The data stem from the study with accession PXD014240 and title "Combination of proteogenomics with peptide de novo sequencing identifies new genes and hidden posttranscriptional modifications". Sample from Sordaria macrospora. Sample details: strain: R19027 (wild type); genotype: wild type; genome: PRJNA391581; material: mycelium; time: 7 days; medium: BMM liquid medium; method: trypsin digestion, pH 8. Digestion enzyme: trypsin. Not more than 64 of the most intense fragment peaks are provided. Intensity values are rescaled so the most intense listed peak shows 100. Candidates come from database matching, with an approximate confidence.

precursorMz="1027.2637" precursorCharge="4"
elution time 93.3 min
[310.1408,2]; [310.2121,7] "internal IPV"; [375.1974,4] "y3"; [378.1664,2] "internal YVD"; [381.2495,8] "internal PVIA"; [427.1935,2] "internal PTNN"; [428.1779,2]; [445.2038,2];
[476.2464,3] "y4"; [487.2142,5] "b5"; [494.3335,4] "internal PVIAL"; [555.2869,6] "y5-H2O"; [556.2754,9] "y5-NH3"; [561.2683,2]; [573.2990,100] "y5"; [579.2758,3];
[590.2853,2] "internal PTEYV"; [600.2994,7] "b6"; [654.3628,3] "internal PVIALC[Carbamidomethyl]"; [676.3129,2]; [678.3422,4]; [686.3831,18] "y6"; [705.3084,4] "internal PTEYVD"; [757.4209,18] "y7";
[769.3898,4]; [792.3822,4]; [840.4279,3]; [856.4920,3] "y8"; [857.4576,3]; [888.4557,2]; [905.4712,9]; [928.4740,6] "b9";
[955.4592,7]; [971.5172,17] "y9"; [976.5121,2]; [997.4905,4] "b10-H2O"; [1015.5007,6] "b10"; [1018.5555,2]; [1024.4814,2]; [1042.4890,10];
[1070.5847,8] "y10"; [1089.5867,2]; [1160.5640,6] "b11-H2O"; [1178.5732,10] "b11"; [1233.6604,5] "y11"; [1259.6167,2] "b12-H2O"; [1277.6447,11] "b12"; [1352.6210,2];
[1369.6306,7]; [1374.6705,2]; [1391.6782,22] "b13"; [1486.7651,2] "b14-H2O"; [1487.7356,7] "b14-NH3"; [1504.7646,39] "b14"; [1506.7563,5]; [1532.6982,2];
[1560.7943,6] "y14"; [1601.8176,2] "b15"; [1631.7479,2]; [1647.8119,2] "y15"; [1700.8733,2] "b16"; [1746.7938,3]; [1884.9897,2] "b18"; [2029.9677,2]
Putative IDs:
1. TDAQAIKEASYVNIPVIALC[Carbamidomethyl]DADSPTEYVDVAIPTNNK - firm
Theoretical neutral mass: 4105.0202 Da
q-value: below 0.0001
Protein: Small ribosomal subunit protein uS2 (RPS0, A0A8S8ZKC6)
Observed mass: 4105.026 Da